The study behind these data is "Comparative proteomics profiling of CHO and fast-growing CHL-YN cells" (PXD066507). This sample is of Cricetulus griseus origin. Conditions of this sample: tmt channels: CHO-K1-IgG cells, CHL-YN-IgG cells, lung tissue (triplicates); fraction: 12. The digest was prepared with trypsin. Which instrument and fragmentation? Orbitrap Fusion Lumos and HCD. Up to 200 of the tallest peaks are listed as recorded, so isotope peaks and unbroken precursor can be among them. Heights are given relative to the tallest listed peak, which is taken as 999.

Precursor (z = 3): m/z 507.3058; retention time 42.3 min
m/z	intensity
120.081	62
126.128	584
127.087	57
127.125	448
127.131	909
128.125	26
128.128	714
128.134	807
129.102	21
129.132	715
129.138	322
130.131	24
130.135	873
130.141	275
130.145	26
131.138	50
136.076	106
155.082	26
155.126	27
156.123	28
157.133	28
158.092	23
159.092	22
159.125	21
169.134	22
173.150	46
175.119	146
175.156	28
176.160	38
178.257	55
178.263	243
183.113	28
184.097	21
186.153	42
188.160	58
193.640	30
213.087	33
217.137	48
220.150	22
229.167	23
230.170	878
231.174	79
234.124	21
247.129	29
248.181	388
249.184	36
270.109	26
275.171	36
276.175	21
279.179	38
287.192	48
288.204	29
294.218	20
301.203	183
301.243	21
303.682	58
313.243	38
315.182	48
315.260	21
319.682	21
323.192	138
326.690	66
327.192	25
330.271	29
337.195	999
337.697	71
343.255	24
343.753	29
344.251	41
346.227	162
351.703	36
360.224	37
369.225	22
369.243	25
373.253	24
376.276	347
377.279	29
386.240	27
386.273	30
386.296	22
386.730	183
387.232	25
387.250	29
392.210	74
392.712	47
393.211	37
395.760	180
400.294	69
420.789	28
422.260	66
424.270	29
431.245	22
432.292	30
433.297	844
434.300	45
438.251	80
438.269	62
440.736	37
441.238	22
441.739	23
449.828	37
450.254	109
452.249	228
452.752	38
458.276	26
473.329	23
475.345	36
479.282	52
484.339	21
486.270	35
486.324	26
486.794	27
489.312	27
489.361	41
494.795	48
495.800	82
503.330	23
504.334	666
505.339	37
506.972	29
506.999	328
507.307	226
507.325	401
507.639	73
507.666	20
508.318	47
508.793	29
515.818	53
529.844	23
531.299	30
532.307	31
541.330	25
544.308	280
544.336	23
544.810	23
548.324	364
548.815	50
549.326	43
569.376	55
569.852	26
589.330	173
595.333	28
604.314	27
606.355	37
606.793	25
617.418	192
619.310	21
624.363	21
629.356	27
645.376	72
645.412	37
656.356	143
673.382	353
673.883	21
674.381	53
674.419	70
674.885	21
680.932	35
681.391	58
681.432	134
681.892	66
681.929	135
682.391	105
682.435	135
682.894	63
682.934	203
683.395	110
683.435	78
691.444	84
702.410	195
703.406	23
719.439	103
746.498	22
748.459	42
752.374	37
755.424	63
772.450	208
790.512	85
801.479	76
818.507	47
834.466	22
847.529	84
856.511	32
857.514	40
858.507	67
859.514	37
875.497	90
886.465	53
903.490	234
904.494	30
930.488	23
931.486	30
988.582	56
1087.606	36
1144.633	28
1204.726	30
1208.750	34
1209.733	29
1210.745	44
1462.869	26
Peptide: [+229.1629]-RATDVMIAGK[+229.1629] - near certain
Elemental formula: C60[13C]8H120N16[15N]2O18S | Matched intensity: 59% | Cleavages seen: 8 of 9 | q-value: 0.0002 | Precursor neutral mass: 1518.896 Da
Labelled peaks: tag reporter = 126.128, tag reporter = 127.125, tag reporter = 127.131, tag reporter = 128.125, tag reporter = 128.128, tag reporter = 128.134, tag reporter = 129.132, tag reporter = 129.138, tag reporter = 130.131, tag reporter = 130.135, tag reporter = 130.141, tag reporter = 130.145, tag reporter = 131.138, b1++ = 193.640, b2-H2O++ = 220.150, tag ion = 230.170, tag ion iso1 = 231.174, b4++ = 337.195, b4++ iso1 = 337.697, y1 = 376.276, y1 iso1 = 377.279, b1 = 386.273, b5++ = 386.730, b5++ iso1 = 387.232, y6++ = 424.270, y2 = 433.297, y2 iso1 = 434.300, b6++ = 452.249, b6++ iso1 = 452.752, y3-H2O = 486.324, y3 = 504.334, y3 iso1 = 505.339, precursor+++ = 507.307, precursor+++ iso1 = 507.639, y8++ = 532.307, b3-NH3 = 541.330, b8++ = 544.308, b8++ iso1 = 544.810, y4 = 617.418, b4-NH3 = 656.356, b4 = 673.382, b4 iso1 = 674.381, y5 = 748.459, b5-NH3 = 755.424, b5 = 772.450, y6 = 847.529, a6 = 875.497, b6-NH3 = 886.465, b6 = 903.490, b6 iso1 = 904.494, b8 = 1087.606, b9 = 1144.633